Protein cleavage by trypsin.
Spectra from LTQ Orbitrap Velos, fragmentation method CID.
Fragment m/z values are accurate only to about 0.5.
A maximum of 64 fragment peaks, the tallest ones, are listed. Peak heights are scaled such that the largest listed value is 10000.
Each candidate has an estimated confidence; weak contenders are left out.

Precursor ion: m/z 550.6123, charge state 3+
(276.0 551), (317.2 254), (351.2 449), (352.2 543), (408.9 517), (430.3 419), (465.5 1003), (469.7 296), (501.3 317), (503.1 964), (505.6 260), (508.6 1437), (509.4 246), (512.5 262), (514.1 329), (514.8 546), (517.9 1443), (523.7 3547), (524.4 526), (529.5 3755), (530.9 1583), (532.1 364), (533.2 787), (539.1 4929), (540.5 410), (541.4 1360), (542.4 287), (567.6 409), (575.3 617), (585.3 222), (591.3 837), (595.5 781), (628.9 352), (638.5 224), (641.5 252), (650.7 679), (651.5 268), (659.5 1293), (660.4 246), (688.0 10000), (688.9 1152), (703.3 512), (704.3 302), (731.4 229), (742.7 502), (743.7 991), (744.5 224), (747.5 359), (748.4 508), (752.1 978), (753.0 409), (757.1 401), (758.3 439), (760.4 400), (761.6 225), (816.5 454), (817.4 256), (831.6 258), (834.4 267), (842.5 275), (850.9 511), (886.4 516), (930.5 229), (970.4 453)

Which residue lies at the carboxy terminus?
Lysine (K)

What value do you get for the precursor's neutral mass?
1648.815 Da, calculated as (m/z − 1.00728) × 3.

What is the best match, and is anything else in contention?
M[Oxidation]QGQEMILKAEVEK [99%]

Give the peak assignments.
y8^2 or b8-18^2 (465.5), b9-18^2 (529.5), y9^2 (530.9), y5 (575.3), y11^2 (659.5), y12^2 or b12^2 (688.0), y13^2 or b13^2 (752.1), y7 (816.5), y7 M+1 (817.4), b7 (834.4)

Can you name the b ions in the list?
b7.

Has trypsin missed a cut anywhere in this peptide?
Missed cleavages: 1; C-terminal to K9.

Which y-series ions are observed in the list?
y5, y7, y9 and y11.